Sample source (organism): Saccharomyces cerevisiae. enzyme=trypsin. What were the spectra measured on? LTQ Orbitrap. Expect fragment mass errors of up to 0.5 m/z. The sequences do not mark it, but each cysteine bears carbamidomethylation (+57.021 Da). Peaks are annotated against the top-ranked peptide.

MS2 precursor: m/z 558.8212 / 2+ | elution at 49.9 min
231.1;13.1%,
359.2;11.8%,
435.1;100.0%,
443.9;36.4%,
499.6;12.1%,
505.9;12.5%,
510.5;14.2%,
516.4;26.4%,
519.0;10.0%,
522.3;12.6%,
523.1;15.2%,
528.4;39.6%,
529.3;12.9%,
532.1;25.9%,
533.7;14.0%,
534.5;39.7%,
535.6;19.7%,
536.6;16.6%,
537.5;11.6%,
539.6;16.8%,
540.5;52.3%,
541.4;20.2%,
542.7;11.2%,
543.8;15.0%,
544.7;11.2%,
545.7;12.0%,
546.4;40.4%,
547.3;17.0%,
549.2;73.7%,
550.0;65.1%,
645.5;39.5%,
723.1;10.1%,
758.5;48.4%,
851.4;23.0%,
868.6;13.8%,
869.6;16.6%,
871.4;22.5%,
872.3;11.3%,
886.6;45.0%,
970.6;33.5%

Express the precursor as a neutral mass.
1115.628 Da, obtained as 2 × (m/z − 1.00728).

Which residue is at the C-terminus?
K, lysine.

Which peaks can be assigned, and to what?
  516.4 y_4
  645.5 y_5
  758.5 y_6
  886.6 y_7
  443.9 y_7^2
  231.1 b_2
  359.2 b_3
  851.4 b_7
  868.6 y_7-H2O

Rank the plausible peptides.
TEQIEHILK[+6.0201] (confident, 99%)

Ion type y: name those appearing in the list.
y4, y5, y6 and y7.

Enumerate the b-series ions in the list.
b2, b3 and b7.